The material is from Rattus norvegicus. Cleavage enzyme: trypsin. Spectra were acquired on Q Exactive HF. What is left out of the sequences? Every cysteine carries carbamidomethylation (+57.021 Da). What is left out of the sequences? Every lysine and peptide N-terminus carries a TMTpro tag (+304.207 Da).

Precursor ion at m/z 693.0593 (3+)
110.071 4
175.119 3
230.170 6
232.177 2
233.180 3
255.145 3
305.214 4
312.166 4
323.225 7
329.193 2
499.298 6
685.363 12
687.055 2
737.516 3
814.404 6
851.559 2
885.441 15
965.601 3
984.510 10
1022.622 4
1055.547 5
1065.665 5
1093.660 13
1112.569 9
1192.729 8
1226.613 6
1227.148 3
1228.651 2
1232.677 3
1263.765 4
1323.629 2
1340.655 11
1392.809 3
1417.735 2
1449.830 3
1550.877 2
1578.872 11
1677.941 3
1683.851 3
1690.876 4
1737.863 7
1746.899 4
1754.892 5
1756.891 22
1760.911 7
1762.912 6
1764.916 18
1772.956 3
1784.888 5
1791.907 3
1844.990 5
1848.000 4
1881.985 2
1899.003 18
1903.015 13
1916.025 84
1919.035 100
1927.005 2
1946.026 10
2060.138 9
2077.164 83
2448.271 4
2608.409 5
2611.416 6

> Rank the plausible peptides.
KNNGAVAEGEVAGPR (confidence 99%)

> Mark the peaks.
y1 175.119, y2-NH3 255.145, cleaved tag 305.214, y3-NH3 312.166, y3 329.193, y5 499.298, y7 685.363, prec-H2O^3 687.055, b1 737.516, y8 814.404, b2 851.559, y9 885.441, b3 965.601, y10 984.510, b4 1022.622, y11 1055.547, a5 1065.665, b5 1093.660, y12 1112.569, b6 1192.729, y13 1226.613, b7 1263.765, y14-NH3 1323.629, y14 1340.655, b8 1392.809, b9 1449.830, a10 1550.877, b10 1578.872, b11 1677.941, prec 2077.164